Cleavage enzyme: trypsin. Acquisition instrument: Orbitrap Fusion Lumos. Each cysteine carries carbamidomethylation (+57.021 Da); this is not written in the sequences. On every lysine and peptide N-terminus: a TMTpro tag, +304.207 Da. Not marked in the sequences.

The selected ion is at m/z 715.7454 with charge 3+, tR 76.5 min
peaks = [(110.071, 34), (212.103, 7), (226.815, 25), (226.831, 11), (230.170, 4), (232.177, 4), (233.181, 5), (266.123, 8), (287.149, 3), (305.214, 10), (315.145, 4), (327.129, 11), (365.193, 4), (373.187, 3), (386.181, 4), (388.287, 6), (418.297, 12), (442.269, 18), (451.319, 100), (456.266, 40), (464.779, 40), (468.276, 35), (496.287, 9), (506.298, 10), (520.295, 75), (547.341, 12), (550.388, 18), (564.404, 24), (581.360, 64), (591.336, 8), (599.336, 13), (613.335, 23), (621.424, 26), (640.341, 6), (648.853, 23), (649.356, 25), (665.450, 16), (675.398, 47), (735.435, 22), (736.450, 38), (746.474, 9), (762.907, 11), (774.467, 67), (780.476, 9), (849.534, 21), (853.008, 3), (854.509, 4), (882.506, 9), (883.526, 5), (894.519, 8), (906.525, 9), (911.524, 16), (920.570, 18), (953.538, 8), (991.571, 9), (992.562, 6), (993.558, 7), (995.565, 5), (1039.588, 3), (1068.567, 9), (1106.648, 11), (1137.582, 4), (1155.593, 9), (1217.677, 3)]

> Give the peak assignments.
451.32 y_1 +K
550.39 y_2 +V
621.42 y_3 +A
736.45 y_4 +D
849.53 y_5 +I
920.57 y_6 +A
1106.65 y_7 +W
418.30 b_1 +L
547.34 b_2 +E
675.40 b_3 +Q
774.47 b_4 +V
911.52 b_5 +H
456.27 b_5^2
1039.59 b_6 +Q
520.30 b_6^2
613.34 b_7^2 +W
648.85 b_8^2 +A
762.91 b_10^2 +ID
1217.68 y_8-NH3
640.34 b_8-NH3^2
746.47 a_4
883.53 a_5
266.12 int. HQ
287.15 int. QW-CO
315.15 int. QW
365.19 int. QVH
386.18 int. QWA
110.07 Imm-H
305.21 tag ion
649.36 b_8^2+i

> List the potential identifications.
  LEQVHQWAIDAVK (confidence 0.99)
Another precursor seems to contribute: YIPGFADSPNDTIK, charge 3, m/z 716.06; its peaks: y_2 564.40, b_2 581.36, y_3 665.45, b_4 735.44, y_4 780.48, b_5 882.51, y_5 894.52, b_6 953.54, y_6 991.57, b_7 1068.57, b_8 1155.59